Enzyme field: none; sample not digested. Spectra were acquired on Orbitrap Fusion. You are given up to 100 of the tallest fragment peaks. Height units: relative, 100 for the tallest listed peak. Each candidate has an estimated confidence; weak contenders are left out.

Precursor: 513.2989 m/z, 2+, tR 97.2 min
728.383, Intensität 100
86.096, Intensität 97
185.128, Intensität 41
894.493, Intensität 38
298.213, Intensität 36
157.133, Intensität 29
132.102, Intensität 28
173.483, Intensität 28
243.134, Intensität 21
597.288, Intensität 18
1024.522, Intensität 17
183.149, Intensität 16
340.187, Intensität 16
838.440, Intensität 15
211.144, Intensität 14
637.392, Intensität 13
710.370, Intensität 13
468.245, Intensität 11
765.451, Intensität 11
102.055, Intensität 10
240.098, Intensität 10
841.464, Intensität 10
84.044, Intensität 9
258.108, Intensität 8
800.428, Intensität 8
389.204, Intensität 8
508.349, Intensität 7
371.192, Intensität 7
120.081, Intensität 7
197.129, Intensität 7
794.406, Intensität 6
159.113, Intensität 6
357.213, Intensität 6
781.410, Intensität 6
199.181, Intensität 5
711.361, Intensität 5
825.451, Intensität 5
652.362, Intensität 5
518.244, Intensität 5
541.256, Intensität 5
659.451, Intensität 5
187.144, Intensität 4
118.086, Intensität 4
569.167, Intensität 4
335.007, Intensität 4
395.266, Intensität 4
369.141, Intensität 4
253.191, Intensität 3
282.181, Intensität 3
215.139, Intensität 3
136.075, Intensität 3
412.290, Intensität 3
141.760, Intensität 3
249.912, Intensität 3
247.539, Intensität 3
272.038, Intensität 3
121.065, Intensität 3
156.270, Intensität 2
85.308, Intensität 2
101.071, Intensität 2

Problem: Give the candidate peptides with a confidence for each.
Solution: ALLPLEQEL
Est. probability: 0.99

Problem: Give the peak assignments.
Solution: 84.044 = E-H2O immonium, 86.096 = L/I immonium, 101.071 = Q immonium, 102.055 = E immonium, 132.102 = y1, 157.133 = a2, 183.149 = int. LP-CO, 185.128 = b2, 211.144 = int. LP, 240.098 = int. EQ-H2O, 243.134 = y2-H2O, 258.108 = int. EQ, 298.213 = b3, 340.187 = int. PLE, 371.192 = y3-H2O, 389.204 = y3, 395.266 = b4, 468.245 = int. PLEQ, 508.349 = b5, 518.244 = y4, 597.288 = int. PLEQE, 637.392 = b6, 710.370 = y6-H2O, 711.361 = y6-NH3, 728.383 = y6, 765.451 = b7, 841.464 = y7, 894.493 = b8

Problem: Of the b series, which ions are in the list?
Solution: b2, b3, b4, b5, b6, b7 and b8.